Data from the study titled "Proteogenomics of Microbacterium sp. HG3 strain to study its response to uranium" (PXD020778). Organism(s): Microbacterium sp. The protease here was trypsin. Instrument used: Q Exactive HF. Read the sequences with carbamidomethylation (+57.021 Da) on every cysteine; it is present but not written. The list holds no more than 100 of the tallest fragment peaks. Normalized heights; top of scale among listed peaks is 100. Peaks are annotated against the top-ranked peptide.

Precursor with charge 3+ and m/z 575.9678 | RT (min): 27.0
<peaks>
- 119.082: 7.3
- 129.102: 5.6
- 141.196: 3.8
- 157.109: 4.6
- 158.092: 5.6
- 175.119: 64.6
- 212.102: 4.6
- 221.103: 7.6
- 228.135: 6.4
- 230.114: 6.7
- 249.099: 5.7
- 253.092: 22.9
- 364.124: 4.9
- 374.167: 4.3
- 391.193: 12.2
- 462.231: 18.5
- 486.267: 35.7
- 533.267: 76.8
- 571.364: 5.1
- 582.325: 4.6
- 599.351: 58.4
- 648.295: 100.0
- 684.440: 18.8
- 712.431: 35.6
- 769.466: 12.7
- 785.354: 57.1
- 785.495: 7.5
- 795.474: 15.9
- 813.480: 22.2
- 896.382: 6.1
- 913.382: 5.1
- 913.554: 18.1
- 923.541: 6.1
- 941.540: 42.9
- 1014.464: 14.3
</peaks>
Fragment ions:
  175.119 y1
  391.193 y3
  462.231 y4
  533.267 y5
  648.295 y6
  785.354 y7
  1014.464 y9
  486.267 b4
  599.351 b5
  712.431 b6
  813.480 b7
  941.540 b8
  157.109 y1-H2O
  158.092 y1-NH3
  374.167 y3-NH3
  896.382 y8-NH3
  582.325 b5-NH3
  795.474 b7-H2O
  684.440 a6
  212.102 int. TQ-H2O
  230.114 int. TQ
  253.092 int. HD
Match: RLSELLTQHDAASER (99%)
Modifications: none | Chemical formula: C71H120N24O26 | Calculated monoisotopic mass: 1724.8806 Da | Error: +0.6 ppm | Cleavages seen: 10 of 14 | Order taken from the database: R1-E4, S13-E14